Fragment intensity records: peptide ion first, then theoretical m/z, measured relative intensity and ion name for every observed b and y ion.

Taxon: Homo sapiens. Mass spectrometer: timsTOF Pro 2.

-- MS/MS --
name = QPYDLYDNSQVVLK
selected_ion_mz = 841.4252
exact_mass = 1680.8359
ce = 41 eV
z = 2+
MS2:
* picco 359.265 int. 1000 (y3)
* picco 458.334 int. 823 (y4)
* picco 617.293 int. 709 (b5)
* picco 1323.585 int. 500 (b11)
* picco 902.494 int. 484 (y8)
* picco 1178.642 int. 484 (y10)
* picco 1065.557 int. 468 (y9)
* picco 260.197 int. 419 (y2)
* picco 389.182 int. 403 (b3)
* picco 673.424 int. 371 (y6)
* picco 1553.785 int. 323 (y13)
* picco 787.467 int. 194 (y7)
* picco 1293.668 int. 161 (y11)

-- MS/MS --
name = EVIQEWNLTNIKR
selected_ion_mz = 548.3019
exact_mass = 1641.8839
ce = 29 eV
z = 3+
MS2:
* picco 651.352 int. 1000 (y10++)
* picco 416.298 int. 775 (y3)
* picco 522.801 int. 703 (y8++)
* picco 631.389 int. 496 (y5)
* picco 530.341 int. 487 (y4)
* picco 303.214 int. 378 (y2)
* picco 587.322 int. 369 (y9++)
* picco 744.473 int. 234 (y6)
* picco 858.516 int. 225 (y7)
* picco 1044.595 int. 198 (y8)
* picco 599.304 int. 99 (b5)

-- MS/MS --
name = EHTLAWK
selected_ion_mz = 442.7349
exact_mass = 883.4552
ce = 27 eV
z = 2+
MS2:
* picco 618.361 int. 1000 (y5)
* picco 404.229 int. 788 (y3)
* picco 552.278 int. 706 (b5)
* picco 267.109 int. 670 (b2)
* picco 333.192 int. 659 (y2)
* picco 517.313 int. 553 (y4)
* picco 481.241 int. 447 (b4)
* picco 368.156 int. 329 (b3)
* picco 755.420 int. 247 (y6)

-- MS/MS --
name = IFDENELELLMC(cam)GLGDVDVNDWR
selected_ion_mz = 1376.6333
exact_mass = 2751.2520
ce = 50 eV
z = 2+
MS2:
* picco 1677.786 int. 1000 (b14)
* picco 590.268 int. 662 (y4)
* picco 990.441 int. 545 (b8)
* picco 861.399 int. 532 (b7)
* picco 619.272 int. 364 (b5)
* picco 1103.526 int. 364 (b9)
* picco 1216.610 int. 351 (b10)
* picco 1018.459 int. 299 (y8)
* picco 804.363 int. 156 (y6)
* picco 1405.616 int. 156 (y12)
* picco 1075.480 int. 143 (y9)

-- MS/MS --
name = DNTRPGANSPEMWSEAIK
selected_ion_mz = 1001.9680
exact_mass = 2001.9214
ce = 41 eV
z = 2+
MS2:
* picco 547.309 int. 1000 (y5)
* picco 487.226 int. 875 (b4)
* picco 993.471 int. 750 (y8)
* picco 1090.524 int. 458 (y9)
* picco 1456.627 int. 229 (b13)
* picco 1270.548 int. 208 (b12)

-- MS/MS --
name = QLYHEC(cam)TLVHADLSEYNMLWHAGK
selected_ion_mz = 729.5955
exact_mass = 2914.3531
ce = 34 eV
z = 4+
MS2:
* picco 421.721 int. 1000 (y7++)
* picco 598.310 int. 875 (y5)
* picco 980.449 int. 854 (b16++)
* picco 898.917 int. 844 (b15++)
* picco 668.311 int. 594 (y11++)
* picco 412.230 int. 479 (y4)
* picco 478.742 int. 448 (y8++)
* picco 560.274 int. 333 (y9++)
* picco 711.394 int. 323 (y6)
* picco 842.434 int. 323 (y7)
* picco 956.477 int. 302 (y8)
* picco 1045.477 int. 104 (b8)
* picco 1248.583 int. 104 (y10)

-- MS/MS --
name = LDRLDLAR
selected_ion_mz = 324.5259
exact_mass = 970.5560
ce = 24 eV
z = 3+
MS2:
* picco 474.267 int. 1000 (y4)
* picco 429.743 int. 990 (y7++)
* picco 385.219 int. 917 (b3)
* picco 246.156 int. 855 (y2)
* picco 359.240 int. 691 (y3)
* picco 372.230 int. 433 (y6++)
* picco 498.303 int. 361 (b4)
* picco 613.330 int. 320 (b5)
* picco 587.351 int. 113 (y5)

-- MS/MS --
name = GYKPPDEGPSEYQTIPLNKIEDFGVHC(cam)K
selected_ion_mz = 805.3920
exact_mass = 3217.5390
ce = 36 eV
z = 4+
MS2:
* picco 552.761 int. 1000 (y9++)
* picco 496.219 int. 562 (y8++)
* picco 778.898 int. 521 (y13++)
* picco 885.964 int. 486 (y15++)
* picco 349.187 int. 459 (b3)
* picco 1188.089 int. 438 (y20++)
* picco 1236.600 int. 384 (b22++)
* picco 1028.468 int. 377 (b10)
* picco 579.259 int. 370 (b11++)
* picco 1031.525 int. 363 (y17++)
* picco 1157.511 int. 363 (b11)
* picco 444.202 int. 336 (y3)
* picco 658.320 int. 336 (b6)
* picco 600.292 int. 315 (y5)
* picco 1096.046 int. 267 (y18++)
* picco 747.361 int. 240 (y6)
* picco 844.384 int. 240 (b8)
* picco 949.993 int. 240 (y16++)
* picco 374.184 int. 212 (y6++)
* picco 673.830 int. 205 (y11++)
* picco 394.185 int. 199 (b7++)
* picco 831.886 int. 199 (b15++)
* picco 307.143 int. 185 (y2)
* picco 862.388 int. 185 (y7)
* picco 1232.609 int. 185 (y10)
* picco 1556.789 int. 178 (y13)
* picco 724.820 int. 171 (b13++)
* picco 1139.562 int. 171 (y19++)
* picco 787.362 int. 164 (b7)
* picco 991.430 int. 164 (y8)
* picco 1320.574 int. 158 (b12)
* picco 835.440 int. 151 (y14++)
* picco 1346.652 int. 144 (y11)
* picco 446.240 int. 103 (b4)
* picco 775.344 int. 68 (b14++)
* picco 1104.514 int. 68 (y9)

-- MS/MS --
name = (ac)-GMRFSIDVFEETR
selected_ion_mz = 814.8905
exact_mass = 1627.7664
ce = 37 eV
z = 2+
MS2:
* picco 1095.532 int. 1000 (y9)
* picco 387.181 int. 862 (b3)
* picco 534.249 int. 724 (b4)
* picco 1095.529 int. 426 (b9)
* picco 534.252 int. 245 (y4)
* picco 1242.600 int. 138 (y10)

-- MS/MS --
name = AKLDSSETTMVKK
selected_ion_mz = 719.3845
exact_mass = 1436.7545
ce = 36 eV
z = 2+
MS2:
* picco 428.250 int. 1000 (b4)
* picco 1238.630 int. 571 (y11)
* picco 1125.546 int. 413 (y10)
* picco 923.487 int. 397 (y8)
* picco 602.314 int. 365 (b6)
* picco 731.357 int. 159 (b7)

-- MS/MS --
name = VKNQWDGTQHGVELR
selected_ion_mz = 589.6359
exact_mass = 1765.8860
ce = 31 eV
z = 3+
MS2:
* picco 573.336 int. 1000 (y5)
* picco 1111.549 int. 631 (y10)
* picco 996.522 int. 572 (y9)
* picco 710.394 int. 496 (y6)
* picco 516.314 int. 464 (y4)
* picco 417.246 int. 432 (y3)
* picco 498.765 int. 410 (y9++)
* picco 355.701 int. 383 (y6++)
* picco 288.203 int. 378 (y2)
* picco 556.278 int. 356 (y10++)
* picco 228.171 int. 338 (b2)
* picco 649.318 int. 333 (y11++)
* picco 470.254 int. 302 (y8++)
* picco 597.786 int. 297 (b10++)
* picco 838.453 int. 293 (y7)
* picco 470.272 int. 248 (b4)
* picco 834.416 int. 248 (y14++)
* picco 713.347 int. 243 (y12++)
* picco 414.704 int. 239 (b7++)
* picco 770.369 int. 212 (y13++)
* picco 656.352 int. 194 (b5)
* picco 771.378 int. 144 (b6)
* picco 342.214 int. 131 (b3)
* picco 1057.506 int. 108 (b9)
* picco 1297.628 int. 108 (y11)
* picco 626.297 int. 95 (b11++)
* picco 1425.687 int. 63 (y12)
* picco 529.257 int. 54 (b9++)

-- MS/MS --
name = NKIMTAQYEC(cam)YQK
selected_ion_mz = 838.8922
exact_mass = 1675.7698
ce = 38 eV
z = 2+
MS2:
* picco 356.229 int. 1000 (b3)
* picco 487.270 int. 1000 (b4)
* picco 1190.515 int. 892 (y9)
* picco 588.317 int. 614 (b5)
* picco 659.354 int. 614 (b6)
* picco 598.265 int. 518 (y4)
* picco 890.371 int. 506 (y6)
* picco 1089.467 int. 422 (y8)
* picco 1018.430 int. 337 (y7)
* picco 243.145 int. 325 (b2)
* picco 1321.555 int. 301 (y10)
* picco 1079.519 int. 145 (b9)
* picco 727.308 int. 133 (y5)
* picco 1434.639 int. 133 (y11)

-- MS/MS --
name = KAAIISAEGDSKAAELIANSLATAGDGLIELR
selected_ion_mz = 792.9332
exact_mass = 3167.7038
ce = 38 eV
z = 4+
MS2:
* picco 872.484 int. 1000 (y8)
* picco 621.838 int. 537 (b13++)
* picco 700.435 int. 537 (y6)
* picco 870.481 int. 537 (b18++)
* picco 834.962 int. 505 (b17++)
* picco 778.420 int. 484 (b16++)
* picco 384.261 int. 474 (b4)
* picco 417.246 int. 474 (y3)
* picco 784.456 int. 474 (b8)
* picco 721.878 int. 463 (b15++)
* picco 288.203 int. 389 (y2)
* picco 497.345 int. 389 (b5)
* picco 1027.560 int. 284 (b21++)
* picco 943.521 int. 221 (y9)
* picco 1115.605 int. 211 (y11)
* picco 956.505 int. 126 (b10)
* picco 1228.690 int. 116 (y12)
* picco 1263.656 int. 116 (b27++)
* picco 815.462 int. 105 (y7)
* picco 1044.568 int. 105 (y10)
* picco 1063.079 int. 105 (b22++)

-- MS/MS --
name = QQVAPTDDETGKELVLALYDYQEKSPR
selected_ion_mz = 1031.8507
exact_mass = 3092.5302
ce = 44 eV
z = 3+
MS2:
* picco 1235.111 int. 1000 (y21++)
* picco 427.230 int. 913 (b4)
* picco 1369.675 int. 575 (y11)
* picco 359.204 int. 475 (y3)
* picco 1369.680 int. 462 (y24++)
* picco 1334.161 int. 438 (y23++)
* picco 1298.638 int. 387 (y10)
* picco 1419.214 int. 325 (y25++)
* picco 1055.563 int. 312 (y18++)
* picco 1120.084 int. 150 (y19++)
* picco 356.193 int. 125 (b3)
* picco 1185.553 int. 125 (y9)